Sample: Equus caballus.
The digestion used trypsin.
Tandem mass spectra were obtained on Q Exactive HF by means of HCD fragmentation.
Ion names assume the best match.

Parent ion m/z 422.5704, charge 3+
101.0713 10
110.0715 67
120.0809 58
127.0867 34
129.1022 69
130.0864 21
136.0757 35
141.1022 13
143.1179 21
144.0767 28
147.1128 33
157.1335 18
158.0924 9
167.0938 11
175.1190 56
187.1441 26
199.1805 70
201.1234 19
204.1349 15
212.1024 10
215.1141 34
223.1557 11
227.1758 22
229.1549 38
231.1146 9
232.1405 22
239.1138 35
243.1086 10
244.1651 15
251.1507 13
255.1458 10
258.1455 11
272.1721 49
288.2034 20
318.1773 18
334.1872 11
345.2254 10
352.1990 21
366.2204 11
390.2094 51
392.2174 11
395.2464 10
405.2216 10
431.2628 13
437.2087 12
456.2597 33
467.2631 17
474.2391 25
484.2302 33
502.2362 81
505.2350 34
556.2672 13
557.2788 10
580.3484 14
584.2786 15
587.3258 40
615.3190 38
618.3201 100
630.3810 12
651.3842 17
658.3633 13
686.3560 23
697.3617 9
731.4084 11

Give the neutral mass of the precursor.
Mass (neutral) 1264.689 Da, computed as (m/z − 1.00728) × 3.

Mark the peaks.
y2 +PL = 229.15; y3 +H = 366.22; y4 +T = 467.26; y5 +L = 580.35; y6 +A = 651.38; b5 = 502.24; b6 +L = 615.32; b7 +A = 686.36; b5-H2O = 484.23; b5-NH3++ = 243.11; a5 = 474.24; a6 = 587.33; a7 = 658.36; internal LTH-H2O = 334.19; internal LTH = 352.20; H immonium = 110.07

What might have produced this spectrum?
#1 NRGSSLALTHPL (secure)

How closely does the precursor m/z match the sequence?
m/z calculated: 422.5702. Resulting error: +0.5 ppm.

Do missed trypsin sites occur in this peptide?
1, located after R2.

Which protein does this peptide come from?
Glucose-6-phosphate exchanger SLC37A2 (SLC37A2, A0A9L0TLV2), residues 495 to 506.

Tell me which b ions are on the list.
b5, b6 and b7.